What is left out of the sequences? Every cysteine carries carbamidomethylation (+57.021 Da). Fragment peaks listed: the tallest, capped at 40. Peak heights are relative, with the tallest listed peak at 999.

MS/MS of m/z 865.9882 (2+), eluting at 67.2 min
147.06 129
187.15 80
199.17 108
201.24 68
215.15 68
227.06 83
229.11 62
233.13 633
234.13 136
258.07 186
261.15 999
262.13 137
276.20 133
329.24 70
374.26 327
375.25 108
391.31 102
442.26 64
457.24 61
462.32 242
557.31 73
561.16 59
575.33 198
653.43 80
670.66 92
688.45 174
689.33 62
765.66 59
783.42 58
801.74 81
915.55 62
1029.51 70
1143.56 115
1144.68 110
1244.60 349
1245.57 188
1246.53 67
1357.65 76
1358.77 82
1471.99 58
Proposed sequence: IFLLTNNNLLLADQ[+0.9840]K
Confidence in the match: very strong, 99%
Next best: n/a
Modifications: deamidation on Q14; Formula: C79H131N19O24; Calculated monoisotopic mass: 1729.9614 Da; Share of listed intensity explained: 74%; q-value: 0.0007; Order not fixed by the main ion series: I1-F2
Annotation: 261.15 -> b2; 233.13 -> a2; 1244.60 -> y11; 374.26 -> b3; 462.32 -> y4; 575.33 -> y5; 1245.57 -> y11 isotope; 258.07 -> y2-H2O; 688.45 -> y6; 276.20 -> y2; 147.06 -> y1; 1143.56 -> y10; 375.25 -> b3 isotope; 391.31 -> y3; 801.74 -> y7; 1357.65 -> y12; 557.31 -> y5-H2O; 1029.51 -> y9; 915.55 -> y8; 689.33 -> y6 isotope; 783.42 -> y7-H2O

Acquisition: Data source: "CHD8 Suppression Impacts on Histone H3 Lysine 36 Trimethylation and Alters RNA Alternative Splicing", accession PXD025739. Species: Homo sapiens. Sample conditions: strain: iPSC-derived neural progenitor line GM8330-8; material: nuclear fraction; treatment: CHD8 immunoprecipitation (antibody NB100-60418, C-terminal); extract: co-immunoprecipitate, in-gel trypsin digest. Digestion of the proteins employed trypsin. Acquired on Orbitrap Fusion with HCD. Low-resolution MS/MS; allow 0.5 m/z on fragment masses.